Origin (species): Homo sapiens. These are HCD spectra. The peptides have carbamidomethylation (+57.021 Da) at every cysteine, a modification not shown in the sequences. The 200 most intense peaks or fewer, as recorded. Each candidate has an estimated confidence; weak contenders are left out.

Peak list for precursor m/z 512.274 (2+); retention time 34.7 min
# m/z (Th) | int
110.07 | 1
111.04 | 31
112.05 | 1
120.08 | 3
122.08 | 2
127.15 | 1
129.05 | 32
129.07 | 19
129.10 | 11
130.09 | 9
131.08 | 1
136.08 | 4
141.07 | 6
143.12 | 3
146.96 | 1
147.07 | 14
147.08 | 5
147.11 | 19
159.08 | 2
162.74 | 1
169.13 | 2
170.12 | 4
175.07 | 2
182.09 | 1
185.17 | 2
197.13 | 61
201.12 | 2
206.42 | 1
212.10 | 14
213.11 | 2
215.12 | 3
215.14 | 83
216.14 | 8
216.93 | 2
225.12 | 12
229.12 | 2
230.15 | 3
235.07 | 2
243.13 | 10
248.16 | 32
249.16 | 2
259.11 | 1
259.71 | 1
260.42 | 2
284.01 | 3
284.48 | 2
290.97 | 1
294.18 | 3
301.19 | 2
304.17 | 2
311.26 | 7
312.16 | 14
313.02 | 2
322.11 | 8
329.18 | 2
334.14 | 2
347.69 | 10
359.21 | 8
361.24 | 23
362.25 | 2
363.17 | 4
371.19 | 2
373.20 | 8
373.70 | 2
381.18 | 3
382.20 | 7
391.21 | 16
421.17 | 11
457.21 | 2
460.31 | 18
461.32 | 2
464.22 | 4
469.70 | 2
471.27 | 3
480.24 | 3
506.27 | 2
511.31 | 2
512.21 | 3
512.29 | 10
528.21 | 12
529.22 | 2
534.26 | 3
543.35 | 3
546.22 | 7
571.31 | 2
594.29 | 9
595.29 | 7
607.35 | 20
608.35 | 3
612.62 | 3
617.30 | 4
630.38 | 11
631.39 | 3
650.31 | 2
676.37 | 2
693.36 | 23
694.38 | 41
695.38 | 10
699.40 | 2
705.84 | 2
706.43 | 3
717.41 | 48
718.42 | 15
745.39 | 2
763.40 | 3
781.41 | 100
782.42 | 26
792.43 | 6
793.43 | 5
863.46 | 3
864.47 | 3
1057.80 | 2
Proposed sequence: EISSM(+15.99)VLTK
How sure: secure
Mods: oxidation on M5
Chemical formula: C43H78N10O16S
Monoisotopic mass: 1022.5318 Da
Intensity explained: 61%
Residues the ladder does not order: E1-I2
Peak labels: {"129.10": "y1-18", "130.09": "y1-17", "147.08": "int. SS-28", "147.11": "y1", "175.07": "int. SS", "201.12": "int. IS", "215.14": "a2", "216.14": "a2 M+1", "225.12": "b2-18", "230.15": "y2-18", "235.07": "int. SM(+15.99)", "243.13": "b2", "248.16": "y2", "249.16": "y2 M+1", "304.17": "y5^2", "312.16": "b3-18", "322.11": "int. SSM(+15.99)", "334.14": "int. SM(+15.99)V", "347.69": "y6^2", "359.21": "y7-64^2", "361.24": "y3", "362.25": "y3 M+1", "382.20": "y7-18^2", "391.21": "y7^2", "421.17": "int. SSM(+15.99)V", "460.31": "y4", "461.32": "y4 M+1", "543.35": "y5-64", "546.22": "b5-18", "607.35": "y5", "608.35": "y5 M+1", "630.38": "y6-64", "631.39": "y6-64 M+1", "676.37": "y6-18", "694.38": "y6", "695.38": "y6 M+1", "717.41": "y7-64", "718.42": "y7-64 M+1", "763.40": "y7-18", "781.41": "y7", "782.42": "y7 M+1"}